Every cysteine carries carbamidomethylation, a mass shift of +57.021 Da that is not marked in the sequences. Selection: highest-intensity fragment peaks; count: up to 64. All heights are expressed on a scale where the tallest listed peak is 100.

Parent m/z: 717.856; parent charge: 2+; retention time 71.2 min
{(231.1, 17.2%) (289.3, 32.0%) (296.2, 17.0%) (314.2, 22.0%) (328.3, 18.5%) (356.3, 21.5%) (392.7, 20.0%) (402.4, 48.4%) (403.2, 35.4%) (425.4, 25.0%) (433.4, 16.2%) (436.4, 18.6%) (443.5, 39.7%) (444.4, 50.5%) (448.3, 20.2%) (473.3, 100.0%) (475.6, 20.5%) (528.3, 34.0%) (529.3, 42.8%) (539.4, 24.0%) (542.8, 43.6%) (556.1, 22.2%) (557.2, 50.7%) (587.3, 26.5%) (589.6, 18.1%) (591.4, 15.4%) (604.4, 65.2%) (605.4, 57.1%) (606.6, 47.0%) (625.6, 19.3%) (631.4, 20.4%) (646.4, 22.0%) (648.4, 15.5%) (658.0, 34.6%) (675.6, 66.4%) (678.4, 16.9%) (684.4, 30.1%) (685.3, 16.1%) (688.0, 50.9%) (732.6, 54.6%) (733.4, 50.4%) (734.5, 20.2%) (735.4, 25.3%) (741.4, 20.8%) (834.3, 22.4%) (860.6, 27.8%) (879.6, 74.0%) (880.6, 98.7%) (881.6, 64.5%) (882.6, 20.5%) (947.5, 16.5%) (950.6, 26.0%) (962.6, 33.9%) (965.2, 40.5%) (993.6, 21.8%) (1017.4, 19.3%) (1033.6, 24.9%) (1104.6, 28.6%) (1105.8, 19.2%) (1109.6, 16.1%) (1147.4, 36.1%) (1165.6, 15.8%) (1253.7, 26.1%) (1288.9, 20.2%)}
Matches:
1. SPEEIFQMALNR - very high
Modifications: none; Formula: C62H99N17O20S; Calculated monoisotopic mass: 1433.6973 Da; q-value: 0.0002; Protein: Amine oxidase (IL4I1, A0A8D0TQD1); Location: 187-198; Organism: Sus scrofa; Precursor neutral mass: 1433.697 Da
Fragment annotation:
y2 289.3
y3 402.4
y4 473.3
y5 604.4
y6 732.6
y7 879.6
b3 314.2
b4 443.5
b8 962.6
b9 1033.6
b3-H2O 296.2
b4-H2O 425.4

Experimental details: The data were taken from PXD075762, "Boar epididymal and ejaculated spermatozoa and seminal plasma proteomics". Sample origin: Sus scrofa domesticus. Conditions of this sample: strain: Pietrain; material: epididymal spermatozoa; health: mature fertile; fraction: gel band 15; extract: SDS extraction, SDS-PAGE in-gel tryptic digest. Proteolytic enzyme: trypsin. MS/MS on LTQ Orbitrap Velos, fragmentation by CID. Fragments were measured at unit resolution, so match them within 0.5 m/z.